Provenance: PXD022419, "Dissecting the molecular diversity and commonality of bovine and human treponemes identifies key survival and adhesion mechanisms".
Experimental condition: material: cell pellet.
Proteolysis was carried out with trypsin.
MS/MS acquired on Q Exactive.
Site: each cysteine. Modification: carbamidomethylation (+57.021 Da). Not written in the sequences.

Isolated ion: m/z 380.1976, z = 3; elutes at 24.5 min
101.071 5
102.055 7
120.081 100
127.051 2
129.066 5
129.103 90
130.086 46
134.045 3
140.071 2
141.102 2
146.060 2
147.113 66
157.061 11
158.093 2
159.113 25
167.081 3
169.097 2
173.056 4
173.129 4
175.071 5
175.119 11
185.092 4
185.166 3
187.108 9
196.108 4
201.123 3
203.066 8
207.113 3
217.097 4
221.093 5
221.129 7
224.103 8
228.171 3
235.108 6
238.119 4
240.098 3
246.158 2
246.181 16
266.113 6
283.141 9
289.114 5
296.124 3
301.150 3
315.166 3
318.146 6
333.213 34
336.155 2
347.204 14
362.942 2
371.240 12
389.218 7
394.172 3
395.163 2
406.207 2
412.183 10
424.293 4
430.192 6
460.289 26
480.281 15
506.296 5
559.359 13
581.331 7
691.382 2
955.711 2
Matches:
1. DGKEQTFSVK (very strong)
PTMs: none; Molecular formula: C49H79N13O18; Share of listed intensity explained: 70%; Backbone bonds with an ion: 8 of 9; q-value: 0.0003; Protein: Peptidase Do (HMPREF9195_00535, A0AA87NSB3); Residues: 385-394; Neutral mass: 1137.571 Da; Residues the ladder does not order: D1-G2
Annotation: 101.071 Q immonium; 102.055 E immonium; 120.081 F immonium; 129.103 y1-H2O; 130.086 y1-NH3; 147.113 y1; 159.113 int SV-CO; 169.097 int SV-H2O; 173.056 b2; 187.108 int SV; 207.113 int FS-CO; 217.097 int FS-H2O; 228.171 y2-H2O; 235.108 int FS; 246.181 y2; 283.141 b3-H2O; 301.150 b3; 315.166 int GKE; 318.146 int TFS-H2O; 333.213 y3; 336.155 int TFS; 412.183 b4-H2O; 430.192 b4; 480.281 y4; 581.331 y5; 691.382 y6-H2O